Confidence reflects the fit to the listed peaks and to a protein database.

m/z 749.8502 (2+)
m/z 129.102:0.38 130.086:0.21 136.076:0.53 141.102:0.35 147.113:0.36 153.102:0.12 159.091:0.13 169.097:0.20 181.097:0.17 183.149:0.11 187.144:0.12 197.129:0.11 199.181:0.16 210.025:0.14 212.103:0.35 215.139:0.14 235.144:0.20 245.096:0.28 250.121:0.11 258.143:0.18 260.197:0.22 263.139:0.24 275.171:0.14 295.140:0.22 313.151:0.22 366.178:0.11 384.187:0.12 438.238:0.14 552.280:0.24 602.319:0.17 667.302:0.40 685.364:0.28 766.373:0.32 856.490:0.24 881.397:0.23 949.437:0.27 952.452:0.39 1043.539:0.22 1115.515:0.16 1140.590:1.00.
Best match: APNTYWVDNYQK
Match probability: 99%
Mods: none
Formula: C69H95N17O21
Precursor error: -2.0 ppm
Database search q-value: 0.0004
Protein: Exosome complex component RRP40 (LOC126912489, A0A2H1WJT5)
Position in protein: 52-63
Species: Spodoptera frugiperda
Measured neutral mass: 1497.686 Da
Matched peaks: {"y1": 147.113, "y2": 275.171, "y3": 438.238, "y4": 552.280, "y5": 667.302, "y6": 766.373, "y7": 952.452, "y8": 1115.515, "b2": 169.097, "b4": 384.187, "y1-H2O": 129.102, "y1-NH3": 130.086, "y2-NH3": 258.143, "b4-H2O": 366.178, "a2": 141.102, "internal-PN": 212.103, "internal-PNT-H2O": 295.140, "internal-PNT": 313.151, "imm Y": 136.076, "imm W": 159.091}

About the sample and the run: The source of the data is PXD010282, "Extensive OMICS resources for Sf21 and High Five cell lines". Species in the dataset: Spodoptera frugiperda and Trichoplusia ni. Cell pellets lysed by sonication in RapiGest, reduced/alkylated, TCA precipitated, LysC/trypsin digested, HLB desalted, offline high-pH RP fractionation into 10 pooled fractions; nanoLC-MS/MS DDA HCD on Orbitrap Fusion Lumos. Conditions of this sample: strain: Sf21; material: cells; extract: tryptic peptides, high pH reversed-phase prefractionated; method: MaxQuant Andromeda peak list, HCD FTMS. Enzyme used for proteolysis: trypsin. Fragment peaks have been charge-reduced to 1+ wherever their charge could be determined.